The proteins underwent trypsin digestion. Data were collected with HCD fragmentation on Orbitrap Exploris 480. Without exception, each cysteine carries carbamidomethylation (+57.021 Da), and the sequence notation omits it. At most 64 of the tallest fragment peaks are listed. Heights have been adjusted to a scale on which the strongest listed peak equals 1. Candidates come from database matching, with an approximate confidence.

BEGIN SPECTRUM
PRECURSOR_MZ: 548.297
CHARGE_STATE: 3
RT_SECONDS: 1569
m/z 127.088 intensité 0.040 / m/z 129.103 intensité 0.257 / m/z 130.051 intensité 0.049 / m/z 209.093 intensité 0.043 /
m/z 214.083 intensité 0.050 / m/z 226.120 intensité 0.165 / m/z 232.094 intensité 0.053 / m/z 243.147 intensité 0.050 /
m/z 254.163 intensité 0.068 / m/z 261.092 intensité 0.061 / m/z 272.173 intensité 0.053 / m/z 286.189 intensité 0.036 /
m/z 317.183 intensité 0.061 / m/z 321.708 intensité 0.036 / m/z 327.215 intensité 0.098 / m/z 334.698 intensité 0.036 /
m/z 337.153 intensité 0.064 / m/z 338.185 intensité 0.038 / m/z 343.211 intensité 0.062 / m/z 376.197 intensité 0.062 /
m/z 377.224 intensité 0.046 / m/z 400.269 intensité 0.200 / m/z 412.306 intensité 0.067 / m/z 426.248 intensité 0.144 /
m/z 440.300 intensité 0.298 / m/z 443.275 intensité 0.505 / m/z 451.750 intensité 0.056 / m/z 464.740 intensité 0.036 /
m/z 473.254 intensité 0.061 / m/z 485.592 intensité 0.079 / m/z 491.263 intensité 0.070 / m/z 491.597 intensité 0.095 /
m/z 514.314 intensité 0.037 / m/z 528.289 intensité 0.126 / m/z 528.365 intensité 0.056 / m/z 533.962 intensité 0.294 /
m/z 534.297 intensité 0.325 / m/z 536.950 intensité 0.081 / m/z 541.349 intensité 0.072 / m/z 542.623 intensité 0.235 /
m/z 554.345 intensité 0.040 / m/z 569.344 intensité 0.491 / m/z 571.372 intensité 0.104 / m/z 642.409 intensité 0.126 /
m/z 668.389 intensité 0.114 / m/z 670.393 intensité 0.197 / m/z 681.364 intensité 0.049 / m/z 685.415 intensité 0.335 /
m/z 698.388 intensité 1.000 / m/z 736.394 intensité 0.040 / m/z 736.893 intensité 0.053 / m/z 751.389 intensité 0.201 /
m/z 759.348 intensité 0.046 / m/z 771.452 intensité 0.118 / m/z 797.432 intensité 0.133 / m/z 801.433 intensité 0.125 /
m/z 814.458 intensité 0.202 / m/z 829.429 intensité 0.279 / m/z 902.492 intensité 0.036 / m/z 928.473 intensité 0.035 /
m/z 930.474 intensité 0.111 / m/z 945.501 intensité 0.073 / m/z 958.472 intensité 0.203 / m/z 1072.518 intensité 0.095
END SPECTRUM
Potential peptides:
1) RVALEEMENK(carb)PRK (80%)
2) RVALEEMENKPRK(carb) (5%)
The doubt is over which residue is modified.
Assignments, taking the likeliest candidate: 400.269: y3, 571.372: y4, 286.189: y4^2+, 685.415: y5, 343.211: y5^2+, 814.458: y6, 945.501: y7, 473.254: y7^2+, 327.215: b3, 440.300: b4, 569.344: b5, 698.388: b6, 829.429: b7, 958.472: b8, 1072.518: b9, 129.103: y1-18, 554.345: y4-17, 668.389: y5-17, 334.698: y5-17^2+, 797.432: y6-17, 928.473: y7-17, 464.740: y7-17^2+, 681.364: b6-17, 412.306: a4, 541.349: a5, 670.393: a6, 801.433: a7, 930.474: a8, 542.623: parent-17^3+, 254.163: int(PR), 261.092: int(EM)